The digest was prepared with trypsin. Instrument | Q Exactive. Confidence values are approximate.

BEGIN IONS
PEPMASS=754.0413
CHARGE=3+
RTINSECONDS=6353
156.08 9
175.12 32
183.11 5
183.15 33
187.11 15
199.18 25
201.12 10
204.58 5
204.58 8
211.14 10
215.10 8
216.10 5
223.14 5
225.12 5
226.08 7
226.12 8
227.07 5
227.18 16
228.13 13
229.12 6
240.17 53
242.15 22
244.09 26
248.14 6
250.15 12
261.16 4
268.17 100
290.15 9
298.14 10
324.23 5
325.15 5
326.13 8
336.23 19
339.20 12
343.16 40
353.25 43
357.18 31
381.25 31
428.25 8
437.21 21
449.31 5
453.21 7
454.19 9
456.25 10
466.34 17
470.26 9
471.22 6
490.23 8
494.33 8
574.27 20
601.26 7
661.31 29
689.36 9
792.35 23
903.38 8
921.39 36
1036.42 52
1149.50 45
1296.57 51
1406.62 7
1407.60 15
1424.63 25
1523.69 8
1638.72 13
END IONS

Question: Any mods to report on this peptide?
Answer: No reportable modification.

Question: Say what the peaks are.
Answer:
175.12	y1
290.15	y2
437.21	y3
574.27	y4
661.31	y5
792.35	y6
921.39	y7
1036.42	y8
1149.50	y9
1296.57	y10
1424.63	y11
1523.69	y12
1638.72	y13
268.17	b3
381.25	b4
494.33	b5
903.38	y7-H2O
1406.62	y11-H2O
1407.60	y11-NH3
250.15	b3-H2O
240.17	a3
353.25	a4
466.34	a5
183.15	internal PI-CO
187.11	internal DV-CO
199.18	internal IL-CO
201.12	internal LD-CO
211.14	internal PI
215.10	internal DV
216.10	internal QD-CO
227.18	internal IL
228.13	internal VQ
229.12	internal LD
242.15	internal LQ
244.09	internal QD
324.23	internal PIL
343.16	internal QDV
357.18	internal LQD
456.25	internal LQDV
470.26	internal LLQD
471.22	internal QDVQ
490.23	internal DVQF

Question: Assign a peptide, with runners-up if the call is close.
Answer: GPILLQDVQFLDEMSHFDR
Chance of being right: 99%

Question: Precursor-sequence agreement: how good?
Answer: Against the calculated m/z of 754.0404, the error is +1.2 ppm.

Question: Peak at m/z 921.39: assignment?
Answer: At m/z 921.39 the ion is y7, which denotes the last 7 residues (EMSHFDR), charge 1+.

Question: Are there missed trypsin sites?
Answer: No missed sites.

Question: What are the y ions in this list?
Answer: y1, y2, y3, y4, y5, y6, y7, y8, y9, y10, y11, y12 and y13.